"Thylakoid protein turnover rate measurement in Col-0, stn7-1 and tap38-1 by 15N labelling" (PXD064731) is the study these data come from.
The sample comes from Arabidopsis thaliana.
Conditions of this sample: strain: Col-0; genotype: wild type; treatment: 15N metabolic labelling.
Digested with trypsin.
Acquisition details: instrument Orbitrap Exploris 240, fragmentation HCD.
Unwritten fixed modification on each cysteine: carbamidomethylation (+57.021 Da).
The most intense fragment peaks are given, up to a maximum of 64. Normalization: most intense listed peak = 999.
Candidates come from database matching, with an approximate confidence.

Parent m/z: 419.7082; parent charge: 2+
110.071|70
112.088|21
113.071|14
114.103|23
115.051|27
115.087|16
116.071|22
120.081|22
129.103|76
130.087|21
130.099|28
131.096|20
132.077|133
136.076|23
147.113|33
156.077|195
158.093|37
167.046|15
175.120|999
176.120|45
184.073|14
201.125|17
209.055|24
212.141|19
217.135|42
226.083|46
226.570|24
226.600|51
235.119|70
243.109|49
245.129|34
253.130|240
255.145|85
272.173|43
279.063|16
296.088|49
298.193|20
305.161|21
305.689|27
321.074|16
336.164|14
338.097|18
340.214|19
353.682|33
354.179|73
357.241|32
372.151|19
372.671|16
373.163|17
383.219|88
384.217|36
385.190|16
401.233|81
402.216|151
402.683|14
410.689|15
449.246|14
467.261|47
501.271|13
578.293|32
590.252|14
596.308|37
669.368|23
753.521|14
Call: NQEITPH [0.99]
PTMs: none
Monoisotopic mass: 837.3981 Da
Mass error: +4.5 ppm
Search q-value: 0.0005
Observed mass: 837.402 Da
Order not fixed by the main ion series: N1-Q2
Peak annotations: y2+ 253.130, y1+ 156.077, y3+ 354.179, imm(H) 110.071, y2-H2O+ 235.119, b2+ 243.109, y4+ 467.261, b2-NH3+ 226.083, y5+ 596.308, y6-H2O++ 353.682, y5-H2O+ 578.293, b3+ 372.151, y4-H2O+ 449.246, y3-H2O+ 336.164